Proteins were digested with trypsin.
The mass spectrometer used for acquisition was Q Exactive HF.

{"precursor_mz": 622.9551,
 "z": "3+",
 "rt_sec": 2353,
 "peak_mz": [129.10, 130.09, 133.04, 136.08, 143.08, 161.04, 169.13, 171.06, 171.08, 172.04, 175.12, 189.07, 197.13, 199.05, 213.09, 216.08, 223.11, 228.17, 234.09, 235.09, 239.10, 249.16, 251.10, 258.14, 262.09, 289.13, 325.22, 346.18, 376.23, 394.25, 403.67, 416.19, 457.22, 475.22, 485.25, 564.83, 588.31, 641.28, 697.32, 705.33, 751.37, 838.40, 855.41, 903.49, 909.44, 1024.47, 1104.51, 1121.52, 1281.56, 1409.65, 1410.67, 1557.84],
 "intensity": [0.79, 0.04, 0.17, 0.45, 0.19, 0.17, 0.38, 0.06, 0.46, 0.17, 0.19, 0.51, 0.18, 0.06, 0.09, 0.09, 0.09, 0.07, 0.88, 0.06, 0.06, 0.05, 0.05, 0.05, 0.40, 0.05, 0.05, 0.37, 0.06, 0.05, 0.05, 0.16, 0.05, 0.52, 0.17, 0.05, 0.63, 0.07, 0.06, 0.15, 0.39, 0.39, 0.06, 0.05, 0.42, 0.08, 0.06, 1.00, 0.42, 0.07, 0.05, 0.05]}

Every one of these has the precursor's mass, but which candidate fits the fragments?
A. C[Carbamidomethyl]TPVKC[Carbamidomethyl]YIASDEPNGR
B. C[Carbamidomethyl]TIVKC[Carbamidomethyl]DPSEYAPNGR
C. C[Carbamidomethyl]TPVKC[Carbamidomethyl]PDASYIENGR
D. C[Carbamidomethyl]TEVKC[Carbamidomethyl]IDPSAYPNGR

Which one? C, C[Carbamidomethyl]TPVKC[Carbamidomethyl]PDASYIENGR.

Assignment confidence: confident
Explained peaks:
133.04 a1
136.08 imm(Y)
169.13 internal PV-CO
175.12 y1
197.13 internal PV
213.09 internal PD
223.11 internal SY-CO
228.17 internal VK
234.09 a2
251.10 internal SY
262.09 b2
325.22 internal PVK
346.18 y3
457.22 y4-H2O
475.22 y4
485.25 internal PVKC[Carbamidomethyl]
588.31 y5
641.28 y11 2+
705.33 y12 2+
751.37 y6
838.40 y7
909.44 y8
1024.47 y9
1104.51 y10-NH3
1121.52 y10
1281.56 y11
1409.65 y12